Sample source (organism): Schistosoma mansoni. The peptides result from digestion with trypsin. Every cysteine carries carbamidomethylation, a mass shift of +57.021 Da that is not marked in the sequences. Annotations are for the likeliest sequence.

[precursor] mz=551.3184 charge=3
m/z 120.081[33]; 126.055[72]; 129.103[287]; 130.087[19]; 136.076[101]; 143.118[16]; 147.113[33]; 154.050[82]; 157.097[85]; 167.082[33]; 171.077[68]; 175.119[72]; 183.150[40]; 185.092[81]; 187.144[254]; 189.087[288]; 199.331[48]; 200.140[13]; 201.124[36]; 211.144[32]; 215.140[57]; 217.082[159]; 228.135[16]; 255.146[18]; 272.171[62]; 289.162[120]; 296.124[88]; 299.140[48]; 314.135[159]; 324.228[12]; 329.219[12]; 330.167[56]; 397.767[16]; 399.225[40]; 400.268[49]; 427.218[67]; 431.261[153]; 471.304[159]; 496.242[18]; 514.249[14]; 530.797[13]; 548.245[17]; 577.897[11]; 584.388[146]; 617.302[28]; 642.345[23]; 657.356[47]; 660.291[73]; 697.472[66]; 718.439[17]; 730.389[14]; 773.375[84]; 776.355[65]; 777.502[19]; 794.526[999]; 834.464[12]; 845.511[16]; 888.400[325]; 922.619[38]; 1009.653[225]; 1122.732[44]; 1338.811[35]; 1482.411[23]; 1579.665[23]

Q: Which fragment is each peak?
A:
175.119	y1
272.171	y2
400.268	y3
471.304	y4
584.388	y5
697.472	y6
794.526	y7
397.767	y7++
922.619	y8
1009.653	y9
1122.732	y10
1338.811	y12
718.439	y13++
217.082	b2
314.135	b3
255.146	y2-NH3
777.502	y7-NH3
296.124	b3-H2O
189.087	a2
157.097	internal PS-CO
167.082	internal PS-H2O
183.150	internal PL-CO
185.092	internal PS
200.140	internal AK
201.124	internal IS
211.144	internal PL
324.228	internal PLI
329.219	internal ISK
427.218	internal PSEI
514.249	internal PSEIS
642.345	internal PSEISK

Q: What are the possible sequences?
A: SEPSEISKPLIAKPR - firm, 99%
Likely also present: TIDLCNNPR (2+), giving b2 215.140, b3 330.167, y5 660.291, y6 773.375, y7 888.400